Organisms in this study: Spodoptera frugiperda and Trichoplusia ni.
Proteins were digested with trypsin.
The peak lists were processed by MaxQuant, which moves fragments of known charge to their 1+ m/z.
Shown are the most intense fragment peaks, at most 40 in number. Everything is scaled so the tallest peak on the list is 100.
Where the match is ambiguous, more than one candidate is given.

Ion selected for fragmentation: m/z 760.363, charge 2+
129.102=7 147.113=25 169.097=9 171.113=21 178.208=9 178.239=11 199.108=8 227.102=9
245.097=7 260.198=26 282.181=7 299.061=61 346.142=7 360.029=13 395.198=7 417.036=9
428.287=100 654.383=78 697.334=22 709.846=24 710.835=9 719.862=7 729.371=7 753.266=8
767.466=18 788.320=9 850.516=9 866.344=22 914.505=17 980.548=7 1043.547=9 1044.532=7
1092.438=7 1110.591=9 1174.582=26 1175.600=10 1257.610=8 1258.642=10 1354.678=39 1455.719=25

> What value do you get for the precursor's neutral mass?
A neutral mass of 1518.711 Da follows from (m/z − 1.00728) × 2.

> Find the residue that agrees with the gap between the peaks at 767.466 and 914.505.
Here the gap is 147.039, a match for methionine (M) with oxidation with its residue mass of 147.035.

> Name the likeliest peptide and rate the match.
TPM(+15.99)MEM(+15.99)LPEPAIK (prob. 99%)

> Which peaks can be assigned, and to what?
147.113 → y1
260.198 → y2
428.287 → y4
654.383 → y6
767.466 → y7
914.505 → y8
1043.547 → y9
1174.582 → y10
709.846 → y12(2+)
199.108 → b2
346.142 → b3
753.266 → b6
866.344 → b7
1092.438 → b9
129.102 → y1-H2O
1110.591 → y10-CH4SO
1354.678 → y12-CH4SO
171.113 → a2
169.097 → int PA
227.102 → int PE
245.097 → int PM(+15.99)
282.181 → int PAI

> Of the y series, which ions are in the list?
y1, y2, y4, y6, y7, y8, y9, y10 and y12.

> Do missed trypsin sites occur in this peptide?
Count: 0.